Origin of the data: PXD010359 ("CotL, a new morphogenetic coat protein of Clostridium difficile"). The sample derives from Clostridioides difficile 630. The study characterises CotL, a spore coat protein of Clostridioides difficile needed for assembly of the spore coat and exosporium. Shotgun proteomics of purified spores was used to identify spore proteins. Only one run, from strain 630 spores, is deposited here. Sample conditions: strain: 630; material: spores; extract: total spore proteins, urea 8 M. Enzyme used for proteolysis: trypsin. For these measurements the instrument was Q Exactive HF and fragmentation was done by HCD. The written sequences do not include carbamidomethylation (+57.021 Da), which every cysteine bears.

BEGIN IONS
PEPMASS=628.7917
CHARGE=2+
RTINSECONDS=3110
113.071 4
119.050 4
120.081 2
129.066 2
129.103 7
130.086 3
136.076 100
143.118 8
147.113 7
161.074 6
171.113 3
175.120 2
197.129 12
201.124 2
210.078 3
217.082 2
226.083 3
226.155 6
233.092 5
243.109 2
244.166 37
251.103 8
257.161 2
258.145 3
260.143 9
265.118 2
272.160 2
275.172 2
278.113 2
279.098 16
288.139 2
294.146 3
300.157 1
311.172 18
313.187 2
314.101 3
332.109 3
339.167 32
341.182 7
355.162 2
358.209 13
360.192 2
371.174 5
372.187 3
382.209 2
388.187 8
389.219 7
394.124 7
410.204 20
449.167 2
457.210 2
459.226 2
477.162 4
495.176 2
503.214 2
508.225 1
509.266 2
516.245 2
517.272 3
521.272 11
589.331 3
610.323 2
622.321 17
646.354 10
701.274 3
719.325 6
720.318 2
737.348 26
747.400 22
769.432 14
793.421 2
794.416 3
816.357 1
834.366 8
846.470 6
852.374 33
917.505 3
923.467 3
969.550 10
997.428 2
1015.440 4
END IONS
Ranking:
1. QIYDDTYNPK, probability 99%
Modifications: none; Monoisotopic mass: 1255.5721 Da; Mass error: -2.6 ppm; Matched intensity: 55%; Bond coverage: 8 of 9; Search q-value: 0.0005; Protein: Spore coat associated protein JA (CotJA) (CD630_05960, Q189D6); Protein's organism: Clostridioides difficile; Measured neutral mass: 1255.569 Da; Residues the ladder does not order: Q1-I2
Peaks accounted for: 147.113 [y1] | 244.166 [y2] | 358.209 [y3] | 521.272 [y4] | 622.321 [y5] | 737.348 [y6] | 852.374 [y7] | 1015.440 [y8] | 508.225 [y8^2] | 129.103 [y1-18] | 130.086 [y1-17] | 226.155 [y2-18] | 341.182 [y3-17] | 720.318 [y6-17] | 834.366 [y7-18] | 997.428 [y8-18] | 388.187 [b3-17] | 503.214 [b4-17] | 217.082 [internal-DT] | 251.103 [internal-YD-28] | 265.118 [internal-TY] | 278.113 [internal-YN] | 279.098 [internal-YD] | 314.101 [internal-DDT-18] | 332.109 [internal-DDT] | 394.124 [internal-YDD] | 495.176 [internal-YDDT] | 136.076 [Y immonium]